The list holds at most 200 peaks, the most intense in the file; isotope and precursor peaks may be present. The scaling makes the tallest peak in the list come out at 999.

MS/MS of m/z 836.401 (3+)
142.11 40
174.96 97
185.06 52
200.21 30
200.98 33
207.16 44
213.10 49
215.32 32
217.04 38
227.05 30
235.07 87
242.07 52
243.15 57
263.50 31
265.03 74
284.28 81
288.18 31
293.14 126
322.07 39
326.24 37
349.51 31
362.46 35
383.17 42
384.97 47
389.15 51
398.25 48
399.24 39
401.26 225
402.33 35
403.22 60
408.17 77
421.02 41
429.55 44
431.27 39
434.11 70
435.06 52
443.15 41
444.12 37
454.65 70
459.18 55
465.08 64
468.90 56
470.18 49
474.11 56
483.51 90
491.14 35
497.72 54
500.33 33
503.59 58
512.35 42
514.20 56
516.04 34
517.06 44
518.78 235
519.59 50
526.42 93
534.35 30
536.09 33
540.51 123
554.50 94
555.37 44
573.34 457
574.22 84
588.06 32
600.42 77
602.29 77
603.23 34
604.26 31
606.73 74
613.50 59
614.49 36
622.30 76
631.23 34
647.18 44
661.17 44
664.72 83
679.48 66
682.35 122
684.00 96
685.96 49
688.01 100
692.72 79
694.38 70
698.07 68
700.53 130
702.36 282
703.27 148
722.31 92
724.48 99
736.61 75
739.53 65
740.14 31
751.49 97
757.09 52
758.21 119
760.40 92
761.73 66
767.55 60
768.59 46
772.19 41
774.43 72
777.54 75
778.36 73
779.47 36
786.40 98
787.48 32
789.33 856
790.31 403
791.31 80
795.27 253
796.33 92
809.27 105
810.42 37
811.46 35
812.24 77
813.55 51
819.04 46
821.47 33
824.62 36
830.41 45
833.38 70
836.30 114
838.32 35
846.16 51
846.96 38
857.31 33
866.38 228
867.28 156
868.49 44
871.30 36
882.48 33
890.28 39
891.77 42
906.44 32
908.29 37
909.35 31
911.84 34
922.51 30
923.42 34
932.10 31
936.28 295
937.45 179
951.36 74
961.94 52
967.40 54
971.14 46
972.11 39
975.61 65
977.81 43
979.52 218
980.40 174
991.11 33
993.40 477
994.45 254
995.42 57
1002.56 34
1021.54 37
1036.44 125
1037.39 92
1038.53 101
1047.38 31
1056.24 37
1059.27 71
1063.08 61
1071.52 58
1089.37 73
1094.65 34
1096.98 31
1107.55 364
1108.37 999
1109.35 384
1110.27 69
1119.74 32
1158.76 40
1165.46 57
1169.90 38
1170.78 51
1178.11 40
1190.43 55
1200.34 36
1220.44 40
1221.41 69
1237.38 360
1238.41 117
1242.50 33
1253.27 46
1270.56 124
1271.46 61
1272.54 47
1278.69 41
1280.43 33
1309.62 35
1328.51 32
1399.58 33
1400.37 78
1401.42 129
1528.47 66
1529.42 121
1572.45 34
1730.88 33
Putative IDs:
1. APDFNHIAIGAYEDGFSEGDLLR (99%)
Modifications: none | Molecular formula: C112H163N29O37 | Calculated monoisotopic mass: 2506.1765 Da | Matched intensity: 49% | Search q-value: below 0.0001 | Neutral mass: 2506.181 Da
Peak labels:
m/z 174.96: y1
m/z 288.18: y2
m/z 401.26: y3
m/z 402.33: y3 iso1
m/z 518.78: b10²⁺
m/z 554.50: b11²⁺
m/z 573.34: y5
m/z 574.22: y5 iso1
m/z 682.35: b6
m/z 700.53: b13²⁺ or y12²⁺
m/z 702.36: y6
m/z 703.27: y6 iso1
m/z 758.21: b14²⁺
m/z 786.40: b15²⁺
m/z 789.33: y7
m/z 790.31: y7 iso1
m/z 795.27: b7
m/z 796.33: b7 iso1
m/z 866.38: b8
m/z 867.28: b8 iso1
m/z 936.28: y8
m/z 937.45: y8 iso1
m/z 979.52: b9
m/z 980.40: b9 iso1
m/z 993.40: y9
m/z 994.45: y9 iso1
m/z 1036.44: b10
m/z 1037.39: b10 iso1
m/z 1107.55: b11
m/z 1108.37: y10
m/z 1109.35: y10 iso1
m/z 1237.38: y11
m/z 1238.41: y11 iso1
m/z 1270.56: b12
m/z 1271.46: b12 iso1
m/z 1399.58: b13

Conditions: Sample from Filifactor alocis. Plate-grown cells (FAA, anaerobic, 3 days) suspended in PBS, digested with PreOmics iST kit; nano-LC C18 (EASY-Spray) 110 min gradient, Orbitrap Fusion DDA, HCD ion trap MS/MS; pooled reference sample for Progenesis label-free quantification. Experimental condition: material: cells; medium: fastidious anaerobe agar; time: 3 days; extract: tryptic digest (PreOmics iST). For digestion, trypsin was used. Spectra were acquired by HCD fragmentation; the instrument was Orbitrap Fusion. Expect fragment mass errors of up to 0.5 m/z.